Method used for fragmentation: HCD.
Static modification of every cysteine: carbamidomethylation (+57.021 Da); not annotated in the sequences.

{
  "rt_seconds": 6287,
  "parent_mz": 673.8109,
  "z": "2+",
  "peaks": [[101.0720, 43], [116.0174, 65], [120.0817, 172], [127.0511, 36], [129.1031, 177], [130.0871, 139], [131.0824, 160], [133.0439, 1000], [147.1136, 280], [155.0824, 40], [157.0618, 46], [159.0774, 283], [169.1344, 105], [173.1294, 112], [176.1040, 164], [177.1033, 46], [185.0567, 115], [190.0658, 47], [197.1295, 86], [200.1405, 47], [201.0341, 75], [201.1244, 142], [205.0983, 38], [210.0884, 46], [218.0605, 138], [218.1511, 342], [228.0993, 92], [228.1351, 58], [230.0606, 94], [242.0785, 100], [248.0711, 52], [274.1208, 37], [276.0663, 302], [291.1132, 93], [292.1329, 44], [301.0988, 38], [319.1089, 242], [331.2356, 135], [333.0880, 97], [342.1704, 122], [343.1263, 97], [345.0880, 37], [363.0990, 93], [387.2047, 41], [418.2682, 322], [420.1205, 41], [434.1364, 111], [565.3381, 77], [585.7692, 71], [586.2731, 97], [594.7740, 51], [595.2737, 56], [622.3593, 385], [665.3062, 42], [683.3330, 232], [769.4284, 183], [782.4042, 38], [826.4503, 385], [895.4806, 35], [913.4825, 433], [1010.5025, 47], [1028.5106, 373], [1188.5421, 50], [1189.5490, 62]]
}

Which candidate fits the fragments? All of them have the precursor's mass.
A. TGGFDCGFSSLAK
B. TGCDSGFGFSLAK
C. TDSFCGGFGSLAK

Option B, TGCDSGFGFSLAK. b and y ion matches: 7 for A, 15 for B and 5 for C.

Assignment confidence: 99%
Ions assigned:
imm. F	120.08
y1-H2O	129.10
y1-NH3	130.09
a2	131.08
imm. C(cam)	133.04
y1	147.11
b2	159.08
int(GF-CO)	177.10
int(GC-CO)	190.07
y2-H2O	200.14
y2-NH3	201.12
int(GF)	205.10
int(GC)	218.06
y2	218.15
int(CD-CO)	248.07
int(SGF-H2O)	274.12
int(CD)	276.07
a3	291.11
int(SGF)	292.13
b3-H2O	301.10
b3	319.11
y3	331.24
int(GCD)	333.09
int(CDS-H2O)	345.09
int(CDS)	363.10
y4	418.27
int(GCDS)	420.12
b4	434.14
y5	565.34
y11-H2O++	585.77
y11-H2O++ M+1	586.27
y11++	594.77
y11++ M+1	595.27
y6	622.36
y7	769.43
y8	826.45
y9-H2O	895.48
y9	913.48
y10-H2O	1010.50
y10	1028.51
y11	1188.54
y11 M+1	1189.55